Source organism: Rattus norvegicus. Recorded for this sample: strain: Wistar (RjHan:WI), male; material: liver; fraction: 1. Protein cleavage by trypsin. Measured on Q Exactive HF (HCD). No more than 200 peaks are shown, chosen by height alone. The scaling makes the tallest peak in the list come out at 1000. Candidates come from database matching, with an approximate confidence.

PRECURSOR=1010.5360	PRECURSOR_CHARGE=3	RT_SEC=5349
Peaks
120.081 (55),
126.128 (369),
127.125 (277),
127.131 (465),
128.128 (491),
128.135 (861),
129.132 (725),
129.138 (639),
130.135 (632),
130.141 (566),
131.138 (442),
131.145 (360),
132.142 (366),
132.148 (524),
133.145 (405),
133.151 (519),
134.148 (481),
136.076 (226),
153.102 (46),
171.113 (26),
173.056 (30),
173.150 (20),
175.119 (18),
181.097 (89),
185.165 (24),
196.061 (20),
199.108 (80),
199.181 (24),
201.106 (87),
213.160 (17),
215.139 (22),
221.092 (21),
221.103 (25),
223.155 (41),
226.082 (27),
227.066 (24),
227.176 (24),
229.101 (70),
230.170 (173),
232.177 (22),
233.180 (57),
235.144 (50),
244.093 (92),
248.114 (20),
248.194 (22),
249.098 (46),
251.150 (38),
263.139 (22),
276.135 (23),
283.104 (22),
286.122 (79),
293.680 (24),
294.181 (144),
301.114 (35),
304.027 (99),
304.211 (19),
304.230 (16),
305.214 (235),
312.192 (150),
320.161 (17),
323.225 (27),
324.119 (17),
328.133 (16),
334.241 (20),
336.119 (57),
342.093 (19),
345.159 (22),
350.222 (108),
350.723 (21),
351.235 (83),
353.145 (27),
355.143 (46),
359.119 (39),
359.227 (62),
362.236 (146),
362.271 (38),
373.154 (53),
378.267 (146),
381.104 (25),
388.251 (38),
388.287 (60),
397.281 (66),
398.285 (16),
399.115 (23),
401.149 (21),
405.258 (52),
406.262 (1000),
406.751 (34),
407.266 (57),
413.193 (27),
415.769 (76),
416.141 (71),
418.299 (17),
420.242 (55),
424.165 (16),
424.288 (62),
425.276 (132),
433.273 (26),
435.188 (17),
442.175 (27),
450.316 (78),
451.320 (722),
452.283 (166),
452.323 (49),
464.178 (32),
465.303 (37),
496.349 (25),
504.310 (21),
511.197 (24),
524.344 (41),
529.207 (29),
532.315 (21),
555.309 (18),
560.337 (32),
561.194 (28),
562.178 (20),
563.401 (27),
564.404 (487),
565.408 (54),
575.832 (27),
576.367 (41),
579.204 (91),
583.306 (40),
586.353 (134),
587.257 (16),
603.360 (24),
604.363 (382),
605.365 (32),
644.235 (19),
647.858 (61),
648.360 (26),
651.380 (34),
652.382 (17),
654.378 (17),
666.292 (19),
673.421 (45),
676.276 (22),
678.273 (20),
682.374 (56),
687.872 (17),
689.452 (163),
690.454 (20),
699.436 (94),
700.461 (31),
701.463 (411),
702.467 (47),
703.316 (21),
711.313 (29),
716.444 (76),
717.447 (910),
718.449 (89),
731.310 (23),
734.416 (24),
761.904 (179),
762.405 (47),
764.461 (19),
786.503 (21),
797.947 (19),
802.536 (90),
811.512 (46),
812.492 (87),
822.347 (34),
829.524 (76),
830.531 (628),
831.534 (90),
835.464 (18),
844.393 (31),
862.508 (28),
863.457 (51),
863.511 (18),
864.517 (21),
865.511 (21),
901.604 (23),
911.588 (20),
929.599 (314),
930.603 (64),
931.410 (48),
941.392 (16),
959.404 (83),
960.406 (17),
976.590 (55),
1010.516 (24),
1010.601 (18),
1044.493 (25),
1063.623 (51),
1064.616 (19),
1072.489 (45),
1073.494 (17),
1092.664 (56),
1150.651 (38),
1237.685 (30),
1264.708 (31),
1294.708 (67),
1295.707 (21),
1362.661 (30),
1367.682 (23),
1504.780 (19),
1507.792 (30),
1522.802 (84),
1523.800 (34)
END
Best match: [TMTpro]-TPTLIVYGDQDPMGSSSFQHLK[TMTpro]
Confidence: 99%
Other candidates: none found
Chemical formula: C123[13C]14H215N29[15N]4O41S; Bond coverage: 17 of 21; Observed mass: 3028.586 Da
Annotation: imm(F) (120.081), reporter (126.128), reporter (127.125), reporter (127.131), reporter (128.128), reporter (128.135), reporter (129.132), reporter (129.138), reporter (130.135), reporter (130.141), reporter (131.138), reporter (131.145), reporter (132.142), reporter (132.148), reporter (133.145), reporter (133.151), reporter (134.148), imm(Y) (136.076), internal PT-CO (171.113), internal GD (173.056), internal PT-H2O (181.097), internal IV-CO (185.165), internal PT (199.108), internal LI-CO (199.181), internal PM-CO (201.106), internal IV (213.160), internal TL (215.139), internal YG (221.092), internal HL-CO (223.155), internal LI (227.176), internal PM (229.101), internal VY-CO (235.144), internal DQ (244.093), internal HL (251.150), internal VY (263.139), internal FQ (276.135), internal PMG (286.122), internal PTL-H2O (294.181), internal GDQ (301.114), cleaved tag (305.214), internal PTL (312.192), internal VYG (320.161), internal YGD (336.119), y3^2+ (351.235), internal DQD (359.119), internal PMGS (373.154), a1 (378.267), internal DPMG (401.149), b1 (406.262), y4-NH3^2+ (406.751), b1 M+1 (407.266), internal FQH (413.193), internal GDQD (416.141), internal PTLI (425.276), internal VYGD (435.188), y1 (451.320), y1 M+1 (452.323), internal YGDQ (464.178), internal PTLIV (524.344), y6^2+ (532.315), y2 (564.404), y2 M+1 (565.408), y7^2+ (575.832), a3 (576.367), b3-H2O (586.353), b3 (604.363), b3 M+1 (605.365), y9^2+ (647.858), y9^2+ M+1 (648.360), a4 (689.452), a4 M+1 (690.454), b4-H2O (699.436), y3 (701.463), y3 M+1 (702.467), b4 (717.447), b4 M+1 (718.449), y11^2+ (761.904), y11^2+ M+1 (762.405), a5 (802.536), y4-H2O (811.512), y4-NH3 (812.492), y4 (829.524), b5 (830.531), b5 M+1 (831.534), a6 (901.604), b6-H2O (911.588), b6 (929.599), b6 M+1 (930.603), y5 (976.590), y6 (1063.623), b7 (1092.664), y7 (1150.651), y8 (1237.685), b9 (1264.708), y9 (1294.708), y9 M+1 (1295.707), y11-H2O (1504.780), b11 (1507.792), y11 (1522.802), y11 M+1 (1523.800)